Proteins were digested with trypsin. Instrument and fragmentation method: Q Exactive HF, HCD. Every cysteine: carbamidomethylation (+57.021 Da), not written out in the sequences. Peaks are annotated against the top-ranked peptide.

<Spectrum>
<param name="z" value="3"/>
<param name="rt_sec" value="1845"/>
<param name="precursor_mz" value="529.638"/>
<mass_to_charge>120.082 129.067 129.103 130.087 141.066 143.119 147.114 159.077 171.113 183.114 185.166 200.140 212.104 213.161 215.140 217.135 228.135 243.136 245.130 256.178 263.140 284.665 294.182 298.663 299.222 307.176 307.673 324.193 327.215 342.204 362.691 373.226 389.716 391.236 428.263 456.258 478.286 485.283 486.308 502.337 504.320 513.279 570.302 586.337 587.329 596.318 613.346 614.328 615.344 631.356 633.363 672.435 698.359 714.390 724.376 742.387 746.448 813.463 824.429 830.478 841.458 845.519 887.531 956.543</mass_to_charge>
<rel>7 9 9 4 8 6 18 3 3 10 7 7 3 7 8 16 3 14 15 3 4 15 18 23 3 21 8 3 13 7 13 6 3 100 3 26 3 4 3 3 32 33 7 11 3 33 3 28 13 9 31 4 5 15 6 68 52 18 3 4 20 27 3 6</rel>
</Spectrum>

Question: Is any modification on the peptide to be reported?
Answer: No, none to report.

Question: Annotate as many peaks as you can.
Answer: F immonium (120.082), y1-18 (129.103), y1-17 (130.087), GT-18 internal (141.066), VA-28 internal (143.119), y1 (147.114), GT internal (159.077), VA internal (171.113), VI-28 internal (185.166), QV-28 internal (200.140), VI internal (213.161), IE-28 internal (215.140), PF-28 internal (217.135), QV internal (228.135), IE internal (243.136), PF internal (245.130), b2 (256.178), y2 (294.182), b6-18^2+ (298.663), a3 (299.222), VIE-18 internal (324.193), b3 (327.215), VIE internal (342.204), b7-18^2+ (362.691), y3-18 (373.226), y3 (391.236), a4 (428.263), b4 (456.258), y8-18^2+ (478.286), a5 (485.283), y4-18 (486.308), y4 (504.320), b5 (513.279), a6 (586.337), b6-18 (596.318), b6 (614.328), y5 (633.363), a7 (714.390), b7-18 (724.376), b7 (742.387), y6 (746.448), a8 (813.463), b8-17 (824.429), b8 (841.458), y7 (845.519), y8-17 (956.543)

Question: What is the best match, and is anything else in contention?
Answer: RVAEGTQVIELPFK
Probability correct: 0.99